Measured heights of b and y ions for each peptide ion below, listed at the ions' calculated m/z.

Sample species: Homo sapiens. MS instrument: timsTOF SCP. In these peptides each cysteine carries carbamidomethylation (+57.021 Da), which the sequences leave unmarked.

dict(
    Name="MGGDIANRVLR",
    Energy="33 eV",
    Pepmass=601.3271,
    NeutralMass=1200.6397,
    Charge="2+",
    peakList=[
    (288.203, 100, "y2"),
    (361.118, 79, "b4"),
    (387.271, 89, "y3"),
    (474.202, 78, "b5"),
    (545.239, 76, "b6"),
    (657.415, 8, "y5"),
    (728.453, 78, "y6"),
    (815.383, 47, "b8"),
    (914.451, 47, "b9"),
    (1013.585, 68, "y9"),
    (1027.535, 42, "b10")
]
)

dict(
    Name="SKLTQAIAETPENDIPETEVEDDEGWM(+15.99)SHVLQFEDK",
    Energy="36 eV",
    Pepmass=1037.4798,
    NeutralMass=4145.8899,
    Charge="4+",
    peakList=[
    (430.266, 80, "b4"),
    (629.362, 47, "b6"),
    (635.338, 65, "b12++"),
    (742.446, 68, "b7"),
    (749.873, 80, "b14++"),
    (806.415, 100, "b15++"),
    (1040.452, 58, "y17++"),
    (1043.573, 39, "b10"),
    (1220.018, 6, "y20++"),
    (1268.545, 57, "y21++"),
    (1435.667, 65, "y11")
]
)

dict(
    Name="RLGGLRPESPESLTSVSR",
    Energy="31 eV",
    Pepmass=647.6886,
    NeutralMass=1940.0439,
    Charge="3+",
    peakList=[
    (483.778, 69, "b9++"),
    (497.319, 70, "b5"),
    (549.299, 49, "y5"),
    (596.825, 100, "b11++"),
    (878.458, 29, "y8"),
    (892.979, 57, "y17++"),
    (1062.543, 8, "y10")
]
)

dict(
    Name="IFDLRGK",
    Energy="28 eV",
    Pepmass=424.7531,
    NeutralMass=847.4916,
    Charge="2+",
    peakList=[
    (261.160, 15, "b2"),
    (360.235, 28, "y3"),
    (376.187, 9, "b3"),
    (473.319, 36, "y4"),
    (588.346, 100, "y5"),
    (645.372, 15, "b5"),
    (735.415, 63, "y6")
]
)

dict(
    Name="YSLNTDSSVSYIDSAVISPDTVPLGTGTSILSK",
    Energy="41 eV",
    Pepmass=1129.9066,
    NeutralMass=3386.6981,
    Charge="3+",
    peakList=[
    (537.314, 91, "y11++"),
    (694.304, 28, "b6"),
    (705.414, 100, "y7"),
    (743.412, 49, "y15++"),
    (863.483, 59, "y9"),
    (1029.552, 77, "y21++"),
    (1073.620, 22, "y11")
]
)

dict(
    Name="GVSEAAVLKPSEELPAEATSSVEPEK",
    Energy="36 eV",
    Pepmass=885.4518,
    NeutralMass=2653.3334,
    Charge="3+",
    peakList=[
    (373.208, 54, "y3"),
    (444.209, 55, "b5"),
    (502.251, 78, "y4"),
    (515.246, 55, "b6"),
    (538.759, 74, "y10++"),
    (601.319, 30, "y5"),
    (614.314, 43, "b7"),
    (622.804, 80, "y12++"),
    (649.335, 100, "b13++"),
    (688.351, 48, "y6"),
    (705.877, 92, "b14++"),
    (727.398, 62, "b8"),
    (775.383, 44, "y7"),
    (854.444, 38, "b17++"),
    (855.493, 62, "b9"),
    (876.431, 41, "y8"),
    (889.962, 64, "b18++"),
    (900.431, 64, "y17++"),
    (947.468, 55, "y9"),
    (1070.555, 64, "y20++"),
    (1076.511, 47, "y10"),
    (1077.052, 50, "b22++"),
    (1106.073, 59, "y21++"),
    (1147.548, 64, "y11"),
    (1168.621, 66, "b12"),
    (1244.600, 33, "y12"),
    (1297.663, 6, "b13"),
    (1410.747, 32, "b14")
]
)